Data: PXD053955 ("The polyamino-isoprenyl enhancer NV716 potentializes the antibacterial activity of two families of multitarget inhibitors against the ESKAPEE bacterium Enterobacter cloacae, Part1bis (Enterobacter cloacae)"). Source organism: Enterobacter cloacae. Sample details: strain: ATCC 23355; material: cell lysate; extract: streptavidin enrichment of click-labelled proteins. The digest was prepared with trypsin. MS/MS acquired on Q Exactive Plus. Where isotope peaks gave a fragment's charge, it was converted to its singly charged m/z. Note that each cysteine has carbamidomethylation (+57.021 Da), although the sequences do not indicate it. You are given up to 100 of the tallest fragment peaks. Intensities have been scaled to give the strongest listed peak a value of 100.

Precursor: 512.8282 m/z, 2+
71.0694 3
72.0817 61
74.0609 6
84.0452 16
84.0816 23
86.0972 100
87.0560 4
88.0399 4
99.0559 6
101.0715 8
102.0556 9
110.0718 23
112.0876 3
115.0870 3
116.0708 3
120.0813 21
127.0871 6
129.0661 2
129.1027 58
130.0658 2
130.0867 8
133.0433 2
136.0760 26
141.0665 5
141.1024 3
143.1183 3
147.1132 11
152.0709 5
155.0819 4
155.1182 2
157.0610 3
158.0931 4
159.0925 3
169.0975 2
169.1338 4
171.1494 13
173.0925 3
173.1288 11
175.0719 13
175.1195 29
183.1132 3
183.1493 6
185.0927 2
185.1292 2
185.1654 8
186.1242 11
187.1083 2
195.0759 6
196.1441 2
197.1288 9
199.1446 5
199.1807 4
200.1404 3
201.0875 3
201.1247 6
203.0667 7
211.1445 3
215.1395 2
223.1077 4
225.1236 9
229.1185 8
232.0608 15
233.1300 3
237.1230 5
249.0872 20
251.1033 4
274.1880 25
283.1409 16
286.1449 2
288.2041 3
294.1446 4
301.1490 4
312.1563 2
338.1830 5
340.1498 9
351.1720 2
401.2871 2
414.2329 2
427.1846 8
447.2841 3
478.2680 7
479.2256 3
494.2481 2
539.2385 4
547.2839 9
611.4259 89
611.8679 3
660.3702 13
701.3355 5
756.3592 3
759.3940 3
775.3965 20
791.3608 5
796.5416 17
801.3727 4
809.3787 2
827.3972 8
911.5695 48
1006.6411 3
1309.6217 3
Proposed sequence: LN[Deamidated]GKPLLIR [very high, 99%]
Modifications: deamidation on N2 | Formula: C47H85N13O12 | Monoisotopic mass: 1023.6441 Da | Precursor mass error: -2.2 ppm | Matched intensity: 33% | Bond coverage: 6 of 8 | Precursor neutral mass: 1023.642 Da
Explained peaks:
ion	m/z
immonium K-NH3	84.0816
immonium L/I	86.0972
immonium R-NH3	112.0876
y1-NH3	158.0931
y1	175.1195
a2	201.1247
b2	229.1185
y2	288.2041
internal N[Deamidated]GK	301.1490
y3	401.2871
b4	414.2329
y5	611.4259
y7	796.5416
y8	911.5695